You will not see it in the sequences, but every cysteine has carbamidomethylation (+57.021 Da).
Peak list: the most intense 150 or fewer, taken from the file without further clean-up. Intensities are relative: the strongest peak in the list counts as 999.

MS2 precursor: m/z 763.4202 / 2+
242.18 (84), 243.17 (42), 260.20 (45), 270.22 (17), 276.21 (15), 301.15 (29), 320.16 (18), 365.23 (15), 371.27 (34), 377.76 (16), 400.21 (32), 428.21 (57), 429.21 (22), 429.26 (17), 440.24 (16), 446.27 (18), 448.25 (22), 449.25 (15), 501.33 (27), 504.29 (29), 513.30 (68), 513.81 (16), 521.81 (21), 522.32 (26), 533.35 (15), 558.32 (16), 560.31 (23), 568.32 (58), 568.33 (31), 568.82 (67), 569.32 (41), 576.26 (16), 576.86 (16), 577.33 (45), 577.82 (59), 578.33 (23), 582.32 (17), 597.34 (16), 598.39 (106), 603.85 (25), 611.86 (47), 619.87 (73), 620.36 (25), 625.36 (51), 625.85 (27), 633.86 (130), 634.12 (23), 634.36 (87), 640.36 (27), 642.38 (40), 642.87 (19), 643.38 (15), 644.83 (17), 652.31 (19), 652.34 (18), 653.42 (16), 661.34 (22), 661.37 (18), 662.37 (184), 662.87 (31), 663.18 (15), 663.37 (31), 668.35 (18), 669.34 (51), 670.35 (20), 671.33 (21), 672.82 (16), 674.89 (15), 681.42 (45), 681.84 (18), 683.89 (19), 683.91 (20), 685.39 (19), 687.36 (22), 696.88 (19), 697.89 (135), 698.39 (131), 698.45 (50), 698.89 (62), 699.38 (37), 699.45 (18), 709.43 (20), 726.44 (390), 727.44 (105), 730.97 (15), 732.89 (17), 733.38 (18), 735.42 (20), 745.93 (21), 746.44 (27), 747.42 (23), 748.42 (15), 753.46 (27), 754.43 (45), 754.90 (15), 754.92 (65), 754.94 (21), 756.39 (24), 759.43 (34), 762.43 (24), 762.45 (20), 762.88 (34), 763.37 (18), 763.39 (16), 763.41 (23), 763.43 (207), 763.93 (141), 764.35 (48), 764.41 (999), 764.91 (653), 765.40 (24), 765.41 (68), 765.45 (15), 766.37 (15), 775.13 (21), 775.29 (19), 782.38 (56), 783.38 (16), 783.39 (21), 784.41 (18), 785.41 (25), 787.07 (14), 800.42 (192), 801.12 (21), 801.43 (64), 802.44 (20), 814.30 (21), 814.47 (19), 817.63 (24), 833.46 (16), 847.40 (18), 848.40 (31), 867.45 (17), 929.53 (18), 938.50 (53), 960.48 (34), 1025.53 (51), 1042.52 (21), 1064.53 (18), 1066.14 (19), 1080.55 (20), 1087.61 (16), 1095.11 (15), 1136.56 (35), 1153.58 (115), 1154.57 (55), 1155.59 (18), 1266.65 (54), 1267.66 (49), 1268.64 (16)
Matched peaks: b6 726.44, y7 800.42, b12++ or y12-H2O++ 697.89, b11++ 633.86, b10 1153.58, b5 598.39, b6 isotope 727.44, a2 or y2-H2O 242.18, y7-H2O 782.38, b10 isotope 1154.57, b11 1266.65, b8 938.50, b9 1025.53, b11 isotope 1267.66, y2 260.20, precursor-H2O++ 754.43, b10-NH3 1136.56, b3 371.27, y4 501.33, y9 1042.52, b6-NH3 709.43, y6-H2O 685.39, b2 270.22, y7-H2O isotope 783.38
First choice: LRTLNQPDSQLQL
Confidence: 99%
Also possible: none close
PTMs: none
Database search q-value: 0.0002
Source protein: Alpha-1-antitrypsin (SERPINA1, P01009)
Taxon: Homo sapiens

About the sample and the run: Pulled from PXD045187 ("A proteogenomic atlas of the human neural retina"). The sample was obtained from Homo sapiens. Experimental condition: material: neural retina; clinical group: healthy (no visual impairment). Proteolysis: chymotrypsin. Instrument: timsTOF Pro 2. The fragment scans are low resolution (about ±0.5 m/z).